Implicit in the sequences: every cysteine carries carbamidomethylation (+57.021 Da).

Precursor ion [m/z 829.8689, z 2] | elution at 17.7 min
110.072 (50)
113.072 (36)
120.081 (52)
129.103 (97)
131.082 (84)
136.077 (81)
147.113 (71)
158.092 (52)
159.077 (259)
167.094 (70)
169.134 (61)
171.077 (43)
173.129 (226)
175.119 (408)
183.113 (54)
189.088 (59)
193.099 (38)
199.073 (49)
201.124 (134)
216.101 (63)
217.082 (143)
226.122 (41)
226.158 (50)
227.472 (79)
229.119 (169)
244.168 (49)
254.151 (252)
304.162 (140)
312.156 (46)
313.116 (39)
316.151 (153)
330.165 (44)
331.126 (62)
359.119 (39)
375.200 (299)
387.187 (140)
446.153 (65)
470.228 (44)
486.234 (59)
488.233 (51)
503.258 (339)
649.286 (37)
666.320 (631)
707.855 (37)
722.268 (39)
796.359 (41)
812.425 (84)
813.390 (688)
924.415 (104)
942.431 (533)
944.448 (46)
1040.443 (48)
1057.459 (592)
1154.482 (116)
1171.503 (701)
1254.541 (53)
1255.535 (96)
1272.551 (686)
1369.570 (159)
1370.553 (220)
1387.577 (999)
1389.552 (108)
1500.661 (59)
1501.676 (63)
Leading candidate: ASIDTNDEFYQAER [0.99]
Modifications: none
Explained intensity: 89%
Measured neutral mass: 1657.723 Da
Residues the ladder does not order: A1-S2
Peak annotations: y1 = 175.119, y2 = 304.162, y3 = 375.200, y4 = 503.258, y5 = 666.320, y6 = 813.390, y7 = 942.431, y8 = 1057.459, y9 = 1171.503, y10 = 1272.551, y11 = 1387.577, y12 = 1500.661, b2 = 159.077, b4 = 387.187, b5 = 488.233, y1-NH3 = 158.092, y4-NH3 = 486.234, y6-NH3 = 796.359, y7-H2O = 924.415, y9-NH3 = 1154.482, y10-H2O = 1254.541, y10-NH3 = 1255.535, y11-H2O = 1369.570, y11-NH3 = 1370.553, b3-H2O = 254.151, b5-H2O = 470.228, a2 = 131.082, a3 = 244.168, SI-CO internal = 173.129, SI-H2O internal = 183.113, DT-CO internal = 189.088, DT-H2O internal = 199.073, SI internal = 201.124, DT internal = 217.082, ID internal = 229.119, IDT-H2O internal = 312.156, DTN-H2O internal = 313.116, SID internal = 316.151, IDT internal = 330.165, DTN internal = 331.126, NDE internal = 359.119, DTND internal = 446.153, immonium F = 120.081, immonium Y = 136.077, y12 isotope = 1501.676

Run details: Digestion was done with trypsin. Setup: Q Exactive HF, HCD.